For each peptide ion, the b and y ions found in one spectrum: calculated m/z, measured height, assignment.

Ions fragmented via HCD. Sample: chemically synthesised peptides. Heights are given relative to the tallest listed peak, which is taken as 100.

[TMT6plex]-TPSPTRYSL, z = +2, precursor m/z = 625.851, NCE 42
132.102 [8] = y1+
219.134 [19] = y2+
320.177 [11] = y5++
331.218 [100] = b1+
382.197 [5] = y3+
435.256 [27] = b6++
460.745 [2] = y8++
515.303 [83] = b3+
516.787 [5] = b7++
538.298 [11] = y4+
560.303 [12] = b8++
639.346 [4] = y5+
713.403 [16] = b5+
736.399 [23] = y6+
823.431 [13] = y7+
920.484 [91] = y8+

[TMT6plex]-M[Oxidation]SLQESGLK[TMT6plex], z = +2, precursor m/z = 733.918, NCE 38
376.276 [100] = y1+
377.206 [30] = b1+
464.238 [18] = b2+
489.360 [19] = y2+
546.381 [53] = y3+
577.322 [11] = b3+
633.413 [84] = y4+
705.380 [13] = b4+
762.456 [44] = y5+
834.423 [8] = b5+
890.514 [33] = y6+
921.455 [3] = b6+
978.476 [3] = b7+
1003.599 [32] = y7+
1090.631 [38] = y8+

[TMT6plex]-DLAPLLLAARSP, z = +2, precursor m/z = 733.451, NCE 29
116.071 [3] = y1+
203.103 [9] = y2+
345.197 [36] = b1+
458.281 [29] = b2+
529.318 [75] = b3+
614.362 [6] = y6+
632.403 [100] = b10++
675.919 [50] = b11++
727.446 [6] = y7+
739.455 [11] = b5+
852.539 [16] = b6+
937.583 [64] = y9+
965.623 [12] = b7+
1008.620 [20] = y10+
1036.660 [7] = b8+
1121.704 [19] = y11+

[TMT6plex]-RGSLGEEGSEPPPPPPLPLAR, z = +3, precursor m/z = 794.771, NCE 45
175.119 [40] = y1+
228.650 [3] = y4++
246.156 [5] = y2+
265.666 [3] = b3++
333.719 [10] = y6++
350.719 [6] = b5++
359.240 [2] = y3+
382.245 [67] = y7++
386.271 [21] = b1+
415.240 [36] = b6++
430.771 [25] = y8++
443.293 [3] = b2+
456.293 [50] = y4+
479.298 [10] = y9++
479.761 [37] = b7++
508.272 [47] = b8++
530.325 [5] = b3+
551.788 [23] = b9++
569.377 [10] = y5+
616.309 [21] = b10++
643.409 [6] = b4+
664.836 [24] = b11++
666.430 [80] = y6+
700.430 [12] = b5+
713.362 [3] = b12++
763.482 [99] = y7+
829.473 [29] = b6+
860.535 [100] = y8+
957.588 [79] = y9+
1015.537 [18] = b8+
1054.641 [34] = y10+
1102.569 [8] = b9+
1151.693 [8] = y11+
1231.612 [12] = b10+

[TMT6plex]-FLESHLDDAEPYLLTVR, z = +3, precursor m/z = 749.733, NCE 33
175.119 [9] = y1+
274.187 [2] = y2+
375.235 [7] = y3+
377.239 [3] = b1+
422.232 [72] = b5++
431.263 [11] = y7++
478.774 [20] = b6++
488.319 [9] = y4+
490.323 [5] = b2+
536.287 [48] = b7++
593.801 [100] = b8++
601.403 [11] = y5+
619.365 [24] = b3+
629.319 [52] = b9++
693.841 [56] = b10++
706.397 [42] = b4+
742.367 [7] = b11++
764.466 [8] = y6+
771.402 [3] = y13++
814.918 [4] = y14++
823.899 [4] = b12++
843.456 [13] = b5+
861.519 [87] = y7+
880.441 [1] = b13++
956.540 [2] = b6+
990.562 [14] = y8+
1061.599 [13] = y9+
1176.626 [10] = y10+
1186.594 [1] = b8+
1291.653 [19] = y11+
1386.674 [3] = b10+
1404.737 [6] = y12+